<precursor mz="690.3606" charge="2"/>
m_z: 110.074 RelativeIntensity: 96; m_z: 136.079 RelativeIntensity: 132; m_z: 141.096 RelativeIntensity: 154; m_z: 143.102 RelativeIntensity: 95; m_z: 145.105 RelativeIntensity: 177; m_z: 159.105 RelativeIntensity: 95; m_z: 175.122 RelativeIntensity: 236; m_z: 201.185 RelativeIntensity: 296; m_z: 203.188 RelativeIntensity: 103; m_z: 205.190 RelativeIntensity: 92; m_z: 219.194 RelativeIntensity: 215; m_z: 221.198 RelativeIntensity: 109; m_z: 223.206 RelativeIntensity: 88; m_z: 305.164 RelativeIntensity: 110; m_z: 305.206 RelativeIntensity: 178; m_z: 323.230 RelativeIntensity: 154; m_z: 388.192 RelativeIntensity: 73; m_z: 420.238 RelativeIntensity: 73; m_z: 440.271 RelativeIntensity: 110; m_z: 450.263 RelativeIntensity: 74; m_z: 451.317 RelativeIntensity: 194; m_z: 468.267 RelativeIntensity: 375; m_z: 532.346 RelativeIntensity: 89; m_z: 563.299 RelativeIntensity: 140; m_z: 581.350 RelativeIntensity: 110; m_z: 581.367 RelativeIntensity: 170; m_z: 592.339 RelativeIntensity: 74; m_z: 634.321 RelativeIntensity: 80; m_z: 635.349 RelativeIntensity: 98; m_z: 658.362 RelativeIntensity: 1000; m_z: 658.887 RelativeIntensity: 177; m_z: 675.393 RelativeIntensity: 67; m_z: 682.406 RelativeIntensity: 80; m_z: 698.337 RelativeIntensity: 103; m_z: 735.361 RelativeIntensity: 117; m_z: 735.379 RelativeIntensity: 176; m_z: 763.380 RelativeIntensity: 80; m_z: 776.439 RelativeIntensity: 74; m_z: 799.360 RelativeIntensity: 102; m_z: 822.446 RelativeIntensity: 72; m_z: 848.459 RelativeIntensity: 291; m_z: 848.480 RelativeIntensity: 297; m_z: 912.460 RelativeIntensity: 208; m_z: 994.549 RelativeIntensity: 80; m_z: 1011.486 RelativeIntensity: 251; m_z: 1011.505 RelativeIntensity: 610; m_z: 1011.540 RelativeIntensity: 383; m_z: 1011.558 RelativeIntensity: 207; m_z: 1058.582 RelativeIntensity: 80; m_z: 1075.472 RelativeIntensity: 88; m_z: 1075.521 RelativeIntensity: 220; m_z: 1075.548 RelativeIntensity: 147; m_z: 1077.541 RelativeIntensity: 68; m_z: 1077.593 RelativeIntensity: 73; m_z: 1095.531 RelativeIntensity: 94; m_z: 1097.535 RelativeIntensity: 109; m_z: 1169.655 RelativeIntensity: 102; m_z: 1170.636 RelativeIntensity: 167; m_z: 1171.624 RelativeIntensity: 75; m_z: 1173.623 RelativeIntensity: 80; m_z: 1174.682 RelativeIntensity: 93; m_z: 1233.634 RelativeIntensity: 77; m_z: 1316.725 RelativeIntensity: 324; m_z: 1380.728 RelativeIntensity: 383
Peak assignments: 175.122: y1 +R, 698.337: y6, 912.460: y8 +LT, 468.267: b1 +[+304.2054]-Y, 581.367: b2 +L, 682.406: b3 +T, 305.164: y2-NH3, 563.299: y5-CH4SO, 735.379: y7-CH4SO, 136.079: imm Y
Plausible peptides:
#1 [+304.2054]-YLTASAM[+15.9949]FR | 0.90
Modifications: an iTRAQ 8-plex tag on the N-terminus and oxidation on M7 | Theoretical neutral mass: 1378.7222 Da | Mass error: -11.2 ppm | Explained intensity: 16% | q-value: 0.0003 | Observed mass: 1378.707 Da | Order taken from the database: A4-F8

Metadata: The biological source of the sample is Arachis hypogaea. Experimental condition: run type: fraction series; material: shell; extract: high-pH reversed-phase peptide fraction; itraq channels: mixed treatment conditions. Digested with trypsin. The instrument was TripleTOF 5600.